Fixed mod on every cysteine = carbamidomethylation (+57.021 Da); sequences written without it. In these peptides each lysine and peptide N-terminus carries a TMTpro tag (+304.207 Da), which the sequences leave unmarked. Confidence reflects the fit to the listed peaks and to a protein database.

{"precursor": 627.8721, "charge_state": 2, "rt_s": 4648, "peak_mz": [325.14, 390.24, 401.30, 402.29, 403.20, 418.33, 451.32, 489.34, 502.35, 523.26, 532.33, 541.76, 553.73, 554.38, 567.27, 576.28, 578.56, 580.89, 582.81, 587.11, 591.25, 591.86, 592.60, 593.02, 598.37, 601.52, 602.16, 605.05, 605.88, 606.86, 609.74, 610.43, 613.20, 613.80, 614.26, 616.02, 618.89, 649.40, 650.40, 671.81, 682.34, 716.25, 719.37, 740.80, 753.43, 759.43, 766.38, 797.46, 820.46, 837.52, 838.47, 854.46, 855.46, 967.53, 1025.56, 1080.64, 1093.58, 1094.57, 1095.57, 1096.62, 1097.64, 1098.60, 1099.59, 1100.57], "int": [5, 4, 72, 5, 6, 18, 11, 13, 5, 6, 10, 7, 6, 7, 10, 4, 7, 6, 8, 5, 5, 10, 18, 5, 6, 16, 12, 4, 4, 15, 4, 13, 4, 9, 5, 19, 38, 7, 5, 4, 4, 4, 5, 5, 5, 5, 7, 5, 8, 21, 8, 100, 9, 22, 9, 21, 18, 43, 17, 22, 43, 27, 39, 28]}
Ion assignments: {"390.24": "a1", "401.30": "y3", "402.29": "y3 isotope", "418.33": "b1", "489.34": "b2", "576.28": "b3", "618.89": "prec-H2O++", "766.38": "y6", "820.46": "y7-NH3", "837.52": "y7", "838.47": "y7 isotope", "854.46": "b5", "855.46": "b5 isotope", "967.53": "b6", "1080.64": "b7"}
What it could be:
- LASYDLLR: 0.99
Modified residues: only the fixed ones
Calculated monoisotopic mass: 1253.7304 Da
Error: -0.6 ppm
Explained intensity: 39%
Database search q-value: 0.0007
Protein's organism: Streptomyces formicae
Residues whose order the peaks leave open: Y4-D5

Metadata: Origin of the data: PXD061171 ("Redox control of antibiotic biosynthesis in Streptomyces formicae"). The sample was sourced from Streptomyces formicae. Experimental condition: material: whole-cell biomass; medium: SFM agar; time: 5 days growth. The protease here was trypsin. Precursors were fragmented using CID; instrument: Orbitrap Eclipse. Fragments were measured at unit resolution, so match them within 0.5 m/z.